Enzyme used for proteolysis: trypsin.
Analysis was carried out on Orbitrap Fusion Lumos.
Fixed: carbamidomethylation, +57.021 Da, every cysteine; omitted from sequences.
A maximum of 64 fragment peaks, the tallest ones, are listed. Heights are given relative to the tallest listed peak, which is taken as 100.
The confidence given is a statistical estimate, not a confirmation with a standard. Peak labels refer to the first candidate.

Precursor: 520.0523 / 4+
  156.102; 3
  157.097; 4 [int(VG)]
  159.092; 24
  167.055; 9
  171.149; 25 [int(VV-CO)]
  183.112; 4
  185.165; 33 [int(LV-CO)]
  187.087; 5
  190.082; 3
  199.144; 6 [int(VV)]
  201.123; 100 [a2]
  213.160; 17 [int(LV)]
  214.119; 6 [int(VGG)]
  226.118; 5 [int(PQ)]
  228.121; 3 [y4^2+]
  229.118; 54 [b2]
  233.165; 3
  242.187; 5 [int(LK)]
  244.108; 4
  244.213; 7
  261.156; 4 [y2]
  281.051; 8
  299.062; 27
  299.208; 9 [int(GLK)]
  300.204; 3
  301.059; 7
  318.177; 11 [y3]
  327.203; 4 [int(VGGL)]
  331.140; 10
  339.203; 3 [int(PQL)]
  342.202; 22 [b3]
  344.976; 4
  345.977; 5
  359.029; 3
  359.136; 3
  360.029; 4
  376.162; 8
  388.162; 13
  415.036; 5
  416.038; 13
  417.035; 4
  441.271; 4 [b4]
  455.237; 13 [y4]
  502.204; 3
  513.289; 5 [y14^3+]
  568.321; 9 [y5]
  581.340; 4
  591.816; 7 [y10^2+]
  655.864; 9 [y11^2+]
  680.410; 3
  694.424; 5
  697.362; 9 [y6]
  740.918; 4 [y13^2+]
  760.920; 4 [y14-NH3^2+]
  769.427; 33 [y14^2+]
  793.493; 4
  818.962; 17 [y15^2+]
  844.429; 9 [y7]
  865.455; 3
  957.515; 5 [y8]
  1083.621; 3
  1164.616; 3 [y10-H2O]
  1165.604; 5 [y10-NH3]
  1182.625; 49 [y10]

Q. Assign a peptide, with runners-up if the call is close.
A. DLLVVGGLKPQLFEIHGNK - 0.99

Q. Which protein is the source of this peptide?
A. WD repeat protein (EHI_038880, C4LZR0), residues 82 to 100.

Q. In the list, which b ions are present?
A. b2, b3 and b4.

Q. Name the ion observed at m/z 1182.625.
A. m/z 1182.625, ion y10, the last 10 residues (PQLFEIHGNK), charge 1+.